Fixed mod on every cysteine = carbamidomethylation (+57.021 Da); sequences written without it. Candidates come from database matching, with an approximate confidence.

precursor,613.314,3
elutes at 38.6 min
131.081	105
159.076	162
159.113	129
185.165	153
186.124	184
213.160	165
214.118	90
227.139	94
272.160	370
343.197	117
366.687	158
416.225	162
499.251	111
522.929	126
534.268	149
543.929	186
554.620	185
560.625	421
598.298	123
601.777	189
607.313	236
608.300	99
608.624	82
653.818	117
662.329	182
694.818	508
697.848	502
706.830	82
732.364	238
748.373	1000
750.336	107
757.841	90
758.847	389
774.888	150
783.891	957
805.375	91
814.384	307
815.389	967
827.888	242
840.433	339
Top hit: SALATAQQYLHTHPSGR - 99%
Elemental formula: C79H124N26O25
Calculated monoisotopic mass: 1836.9231 Da
Intensity explained: 52%
Bonds covered: 8 of 16
Order taken from the database: S1-A2, Y9-H13, P14-R17
Matched peaks:
131.081	105 "a2"
159.076	162 "b2"
159.113	129 "none"
185.165	153 "none"
186.124	184 "none"
213.160	165 "none"
214.118	90 "none"
227.139	94 "none"
272.160	370 "b3"
343.197	117 "b4"
366.687	158 "none"
416.225	162 "y4"
499.251	111 "none"
522.929	126 "y14 3+"
534.268	149 "y9 2+"
543.929	186 "none"
554.620	185 "none"
560.625	421 "y15 3+"
598.298	123 "y10 2+"
601.777	189 "none"
607.313	236 "p-H2O 3+"
608.300	99 "none"
608.624	82 "none"
653.818	117 "y11-NH3 2+"
662.329	182 "y11 2+"
694.818	508 "none"
697.848	502 "y12 2+"
706.830	82 "none"
732.364	238 "none"
748.373	1000 "y13 2+"
750.336	107 "none"
757.841	90 "none"
758.847	389 "none"
774.888	150 "y14-H2O 2+"
783.891	957 "y14 2+"
805.375	91 "none"
814.384	307 "none"
815.389	967 "none"
827.888	242 "none"
840.433	339 "y15 2+"

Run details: Organism(s): Homo sapiens. Fragmentation method: HCD.